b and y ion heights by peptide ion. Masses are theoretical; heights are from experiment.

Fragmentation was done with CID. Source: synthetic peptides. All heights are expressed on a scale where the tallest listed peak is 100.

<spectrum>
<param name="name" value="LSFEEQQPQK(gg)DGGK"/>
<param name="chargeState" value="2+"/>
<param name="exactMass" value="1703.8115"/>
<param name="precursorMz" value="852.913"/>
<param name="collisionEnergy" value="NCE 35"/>
<masses>261.1557 376.1827 422.2196 477.2344 606.2770 614.7994 618.3206 679.3207 734.3356 746.3792 751.3495 752.8550 779.8602 796.3710 843.4319 862.3941 959.4469 971.4905 1087.5055 1099.5491 1228.5917 1329.6433 1357.6343 1444.6703 1501.6918 1558.7133</masses>
<heights>8 14 2 6 10 3 14 8 16 4 6 23 1 35 100 11 1 18 5 14 16 10 3 13 2 1</heights>
<label>"y3" "y4" "y7 2+" "b4" "b5" "y10 2+" "y5" "y11 2+" "b6" "y6" "b12 2+" "y12 2+" "b13 2+" "y13 2+" "y7" "b7" "b8" "y8" "b9" "y9" "y10" "b10" "y11" "b11" "b12" "b13"</label>
</spectrum>

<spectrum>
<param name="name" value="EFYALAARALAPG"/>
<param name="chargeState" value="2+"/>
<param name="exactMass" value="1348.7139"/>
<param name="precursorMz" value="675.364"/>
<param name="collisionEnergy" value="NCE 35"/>
<masses>244.1292 428.2504 497.2613 553.8033 584.3515 589.3218 610.8430 624.3028 637.8482 655.3886 695.3399 726.4257 766.3770 839.5098 922.4781 993.5153 1106.5994 1177.6365</masses>
<heights>31 1 2 7 3 31 1 2 5 4 2 3 2 1 3 3 99 100</heights>
<label>"y3" "y5" "b9 2+" "b10 2+" "y6" "b11 2+" "y12 2+" "b5" "b12 2+" "y7" "b6" "y8" "b7" "y9" "b8" "b9" "b10" "b11"</label>
</spectrum>

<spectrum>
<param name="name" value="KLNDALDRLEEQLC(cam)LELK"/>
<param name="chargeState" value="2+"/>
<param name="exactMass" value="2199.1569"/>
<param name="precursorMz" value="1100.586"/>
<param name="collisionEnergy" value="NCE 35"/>
<masses>356.2292 389.2395 471.2562 502.3235 542.2933 584.8196 637.8367 649.3409 655.3774 662.3542 713.3702 715.8872 769.9123 770.4043 773.4007 775.4382 829.9427 849.9276 865.4613 903.4968 906.4697 922.9747 926.5054 970.9910 979.9962 1027.5330 1032.5394 1036.5382 1039.5895 1161.5820 1168.6321 1274.6660 1297.6747 1425.7333 1430.7672 1538.8173 1545.7941 1658.8782 1698.8479 1729.9153 1811.9320 1844.9423 1940.9746</masses>
<heights>1 4 15 8 3 3 3 3 5 16 7 5 6 33 3 10 4 9 13 14 19 2 11 100 6 91 24 37 10 6 36 8 39 20 53 34 6 4 4 31 10 2 8</heights>
<label>"b3" "y3" "b4" "y4" "b5" "b10 2+" "y10 2+" "b11 2+" "b6" "y5" "b12 2+" "y11 2+" "b13 2+" "b7" "y12 2+" "y6" "y13 2+" "b14 2+" "y14 2+" "y7" "b15 2+" "y15 2+" "b8" "b16 2+" "y16 2+" "b17 2+" "y8" "y17 2+" "b9" "y9" "b10" "y10" "b11" "b12" "y11" "b13" "y12" "y13" "b14" "y14" "b15" "y15" "b16"</label>
</spectrum>

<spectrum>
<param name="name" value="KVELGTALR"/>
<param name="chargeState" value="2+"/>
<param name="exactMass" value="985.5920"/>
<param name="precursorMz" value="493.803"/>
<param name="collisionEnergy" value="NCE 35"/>
<masses>175.1190 228.1707 288.2030 357.2133 359.2401 460.2878 470.2973 517.3093 527.3188 628.3665 630.3933 699.4036 759.4359 812.4876 858.5043</masses>
<heights>3 6 1 6 3 6 10 41 1 1 35 1 100 5 69</heights>
<label>"y1" "b2" "y2" "b3" "y3" "y4" "b4" "y5" "b5" "b6" "y6" "b7" "y7" "b8" "y8"</label>
</spectrum>

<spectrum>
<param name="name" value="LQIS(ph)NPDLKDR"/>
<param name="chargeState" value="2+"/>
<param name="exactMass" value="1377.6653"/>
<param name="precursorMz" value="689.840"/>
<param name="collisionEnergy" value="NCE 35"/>
<masses>242.1499 290.1459 355.2340 372.2060 418.2408 429.2274 512.7266 522.2324 531.3250 545.2706 569.2686 633.2979 636.2753 646.3519 733.3280 743.4046 848.3550 857.4476 961.4390 1024.4459 1089.5341 1137.5300 1204.5609</masses>
<heights>50 9 18 5 20 2 3 1 56 1 12 22 16 8 4 100 15 38 1 26 9 12 17</heights>
<label>"b2" "y2" "b3" "y6 2+" "y3" "y7 2+" "y8 2+" "b4" "y4" "b9 2+" "y9 2+" "y10 2+" "b5" "y5" "b6" "y6" "b7" "y7" "b8" "y8" "b9" "y9" "b10"</label>
</spectrum>

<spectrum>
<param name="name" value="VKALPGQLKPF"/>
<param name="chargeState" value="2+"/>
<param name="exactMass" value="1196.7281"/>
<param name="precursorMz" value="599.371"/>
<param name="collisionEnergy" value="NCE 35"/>
<masses>228.1707 263.1390 299.2078 391.2340 393.7291 412.2918 450.2711 468.3055 485.7896 504.3181 509.3446 516.8318 549.8372 566.3661 689.3981 694.4246 786.4509 807.5087 899.5349 935.6036 970.5720 1032.6564</masses>
<heights>7 29 5 5 2 21 1 4 4 3 3 24 16 2 4 6 100 11 13 52 37 5</heights>
<label>"b2" "y2" "b3" "y3" "y7 2+" "b4" "y8 2+" "b9 2+" "y9 2+" "y4" "b5" "b10 2+" "y10 2+" "b6" "y6" "b7" "y7" "b8" "y8" "b9" "y9" "b10"</label>
</spectrum>

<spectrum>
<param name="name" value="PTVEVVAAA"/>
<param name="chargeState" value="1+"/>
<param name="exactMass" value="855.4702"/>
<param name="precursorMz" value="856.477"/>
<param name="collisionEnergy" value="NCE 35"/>
<masses>298.1761 427.2187 526.2871 559.3086 625.3555 696.3926 767.4298</masses>
<heights>4 10 16 3 33 54 100</heights>
<label>"b3" "b4" "b5" "y6" "b6" "b7" "b8"</label>
</spectrum>

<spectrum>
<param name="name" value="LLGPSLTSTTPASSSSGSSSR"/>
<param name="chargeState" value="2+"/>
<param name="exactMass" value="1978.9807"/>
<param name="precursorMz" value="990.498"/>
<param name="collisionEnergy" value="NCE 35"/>
<masses>456.7045 468.2816 493.2365 580.2686 581.3657 667.3005 682.4134 754.3326 769.4454 841.3646 848.9028 870.4931 877.4136 912.4017 933.9556 971.5408 1009.4545 1110.5022 1139.6306 1211.5498 1226.6627 1298.5819 1313.6947 1399.6295 1400.7268 1512.7136 1753.8198</masses>
<heights>1 2 3 5 5 7 4 8 2 11 20 3 57 3 5 9 100 33 2 17 2 30 1 35 15 5 2</heights>
<label>"y10 2+" "b5" "y5" "y6" "b6" "y7" "b7" "y8" "b8" "y9" "y18 2+" "b9" "y19 2+" "y10" "y20 2+" "b10" "y11" "y12" "b12" "y13" "b13" "y14" "b14" "y15" "b15" "y16" "y19"</label>
</spectrum>

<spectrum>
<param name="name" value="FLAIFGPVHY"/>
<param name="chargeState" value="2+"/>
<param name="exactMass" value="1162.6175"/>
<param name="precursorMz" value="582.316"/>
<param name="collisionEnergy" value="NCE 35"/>
<masses>182.0812 261.1598 319.1401 332.1969 360.1792 418.2085 445.2809 452.2398 491.7791 508.7818 515.2612 572.2827 592.3494 649.3708 719.3511 832.4352 845.4920 903.4723 982.5509</masses>
<heights>6 27 3 28 2 6 30 4 26 11 24 47 17 17 100 21 5 55 19</heights>
<label>"y1" "b2" "y2" "b3" "y6 2+" "y3" "b4" "y8 2+" "b9 2+" "y9 2+" "y4" "y5" "b5" "b6" "y6" "y7" "b8" "y8" "b9"</label>
</spectrum>

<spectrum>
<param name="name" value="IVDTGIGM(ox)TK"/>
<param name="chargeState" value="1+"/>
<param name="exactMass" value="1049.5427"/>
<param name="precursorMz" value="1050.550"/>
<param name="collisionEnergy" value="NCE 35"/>
<masses>395.1959 452.2173 486.2558 565.3014 599.3399 622.3229 656.3614 723.3705 803.3968 838.3975 904.4445 937.4659</masses>
<heights>4 24 3 6 7 17 7 100 8 37 7 3</heights>
<label>"y3" "y4" "b5" "y5" "b6" "y6" "b7" "y7" "b8" "y8" "b9" "y9"</label>
</spectrum>

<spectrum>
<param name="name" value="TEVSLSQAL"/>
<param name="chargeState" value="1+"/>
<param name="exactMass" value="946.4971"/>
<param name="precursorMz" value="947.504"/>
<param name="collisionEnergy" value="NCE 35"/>
<masses>330.1660 331.1976 417.1980 418.2296 530.2820 531.3137 617.3141 618.3457 717.4141 745.3727 816.4098</masses>
<heights>3 1 1 6 13 6 8 12 18 30 100</heights>
<label>"b3" "y3" "b4" "y4" "b5" "y5" "b6" "y6" "y7" "b7" "b8"</label>
</spectrum>

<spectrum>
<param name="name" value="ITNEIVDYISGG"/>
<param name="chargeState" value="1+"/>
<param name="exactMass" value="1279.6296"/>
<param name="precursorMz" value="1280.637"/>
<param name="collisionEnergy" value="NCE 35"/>
<masses>458.2245 571.3086 670.3770 710.3356 785.4039 823.4196 948.4673 952.4622 1061.5514 1066.5051 1148.5834 1205.6049</masses>
<heights>1 3 9 5 11 2 48 2 100 3 34 32</heights>
<label>"b4" "b5" "b6" "y7" "b7" "y8" "b8" "y9" "b9" "y10" "b10" "b11"</label>
</spectrum>